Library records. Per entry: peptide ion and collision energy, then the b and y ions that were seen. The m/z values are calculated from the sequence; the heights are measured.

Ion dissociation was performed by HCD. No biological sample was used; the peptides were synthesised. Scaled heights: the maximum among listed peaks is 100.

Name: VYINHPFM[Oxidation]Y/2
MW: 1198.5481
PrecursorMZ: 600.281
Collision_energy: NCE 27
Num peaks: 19
182.081 19 y1
263.139 65 b2
329.117 15 y2
376.223 3 b3
436.227 5 b7(2+)
469.215 2 y7(2+)
476.185 4 y3
490.266 2 b4
509.744 6 b8(2+)
550.747 4 y8(2+)
573.238 46 y4
627.325 12 b5
710.297 10 y5
724.378 2 b6
824.340 33 y6
871.446 15 b7
937.424 100 y7
1018.482 17 b8
1100.487 38 y8

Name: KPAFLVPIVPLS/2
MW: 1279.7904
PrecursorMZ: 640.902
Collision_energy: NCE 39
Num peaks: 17
106.050 3 y1
219.134 25 y2
226.155 7 b2
297.192 9 b3
316.187 100 y3
328.710 1 b6(2+)
377.237 9 b7(2+)
415.255 6 y4
433.779 2 b8(2+)
444.261 8 b4
483.313 1 b9(2+)
557.345 19 b5
656.413 79 b6
724.460 5 y7
753.466 11 b7
866.550 35 b8
965.618 27 b9

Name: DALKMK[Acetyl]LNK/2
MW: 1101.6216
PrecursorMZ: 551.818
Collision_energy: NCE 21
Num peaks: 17
147.113 30 y1
187.071 29 b2
261.156 29 y2
300.155 29 b3
374.240 16 y3
402.244 45 y6(2+)
428.250 5 b4
458.786 91 y7(2+)
494.305 100 y8(2+)
544.345 19 y4
559.291 5 b5
675.386 91 y5
729.396 21 b6
803.481 61 y6
842.480 37 b7
916.565 15 y7
956.523 24 b8

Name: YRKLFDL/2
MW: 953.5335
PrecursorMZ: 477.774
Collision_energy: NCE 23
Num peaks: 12
132.102 9 y1
247.129 23 y2
320.172 4 b2
354.713 9 b5(2+)
394.197 7 y3
396.242 2 y6(2+)
412.227 100 b6(2+)
448.267 4 b3
561.351 17 b4
635.376 4 y5
708.419 28 b5
823.446 13 b6

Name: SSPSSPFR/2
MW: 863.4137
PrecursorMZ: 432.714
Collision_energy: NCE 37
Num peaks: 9
175.071 14 b2
175.119 51 y1
272.124 6 b3
322.187 5 y2
345.682 16 y6(2+)
419.240 33 y3
506.272 42 y4
593.304 100 y5
690.357 53 y6

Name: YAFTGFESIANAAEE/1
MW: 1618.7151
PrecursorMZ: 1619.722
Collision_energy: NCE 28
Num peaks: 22
235.108 8 b2
348.140 5 y3
382.176 9 b3
419.177 4 y4
483.224 16 b4
533.220 12 y5
540.245 27 b5
604.257 18 y6
687.314 40 b6
717.341 12 y7
804.373 20 y8
816.356 67 b7
903.388 57 b8
933.416 11 y9
1016.472 39 b9
1080.484 6 y10
1087.510 46 b10
1137.506 8 y11
1201.552 32 b11
1272.589 100 b12
1343.627 17 b13
1472.669 8 b14

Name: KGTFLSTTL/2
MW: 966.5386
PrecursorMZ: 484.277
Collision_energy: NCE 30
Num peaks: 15
132.102 100 y1
186.124 3 b2
233.150 84 y2
274.166 3 b5(2+)
287.171 5 b3
317.682 3 b6(2+)
334.197 5 y3
421.229 4 y4
434.240 18 b4
534.313 1 y5
547.324 39 b5
634.356 24 b6
735.404 51 b7
782.429 3 y7
836.451 73 b8

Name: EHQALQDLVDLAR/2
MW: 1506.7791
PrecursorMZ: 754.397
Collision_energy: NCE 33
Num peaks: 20
175.119 18 y1
246.156 7 y2
267.109 100 b2
359.240 50 y3
395.167 50 b3
466.204 20 b4
474.267 14 y4
573.336 11 y5
579.289 8 b5
686.420 37 y6
689.875 11 y12(2+)
707.347 3 b6
801.446 29 y7
822.374 3 b7
929.505 41 y8
935.458 2 b8
1042.589 40 y9
1113.626 64 y10
1149.553 1 b10
1241.685 44 y11